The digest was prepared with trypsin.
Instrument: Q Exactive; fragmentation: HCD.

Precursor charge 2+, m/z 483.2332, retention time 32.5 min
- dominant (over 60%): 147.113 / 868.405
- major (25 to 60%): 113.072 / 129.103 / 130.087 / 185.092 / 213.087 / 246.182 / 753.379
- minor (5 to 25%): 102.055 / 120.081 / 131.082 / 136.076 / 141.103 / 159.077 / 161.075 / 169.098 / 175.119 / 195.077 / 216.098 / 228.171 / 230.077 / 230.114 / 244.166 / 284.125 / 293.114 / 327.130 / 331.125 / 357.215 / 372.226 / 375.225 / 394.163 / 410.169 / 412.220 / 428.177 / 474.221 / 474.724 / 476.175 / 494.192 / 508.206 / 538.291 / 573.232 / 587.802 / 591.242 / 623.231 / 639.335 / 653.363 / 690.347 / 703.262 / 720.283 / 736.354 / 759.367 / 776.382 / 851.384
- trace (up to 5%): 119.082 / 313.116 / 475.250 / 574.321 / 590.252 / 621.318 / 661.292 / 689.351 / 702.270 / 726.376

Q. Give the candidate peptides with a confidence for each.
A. PDNTYEVK (prob. 0.99)

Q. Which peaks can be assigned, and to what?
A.
* 147.113 = y1+
* 246.182 = y2+
* 375.225 = y3+
* 538.291 = y4+
* 639.335 = y5+
* 753.379 = y6+
* 868.405 = y7+
* 213.087 = b2+
* 327.130 = b3+
* 428.177 = b4+
* 591.242 = b5+
* 720.283 = b6+
* 129.103 = y1-H2O+
* 130.087 = y1-NH3+
* 228.171 = y2-H2O+
* 357.215 = y3-H2O+
* 736.354 = y6-NH3+
* 851.384 = y7-NH3+
* 195.077 = b2-H2O+
* 410.169 = b4-H2O+
* 573.232 = b5-H2O+
* 702.270 = b6-H2O+
* 703.262 = b6-NH3+
* 185.092 = a2+
* 474.724 = p-NH3++
* 216.098 = int(NT)
* 230.077 = int(DN)
* 293.114 = int(YE)
* 313.116 = int(DNT-H2O)
* 331.125 = int(DNT)
* 394.163 = int(TYE)
* 494.192 = int(DNTY)
* 508.206 = int(NTYE)
* 102.055 = imm(E)
* 136.076 = imm(Y)

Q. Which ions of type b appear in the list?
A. b2, b3, b4, b5 and b6.

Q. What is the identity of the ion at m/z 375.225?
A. m/z: 375.225 | Ion: y3+ | Description: the last 3 residues (EVK), charge 1+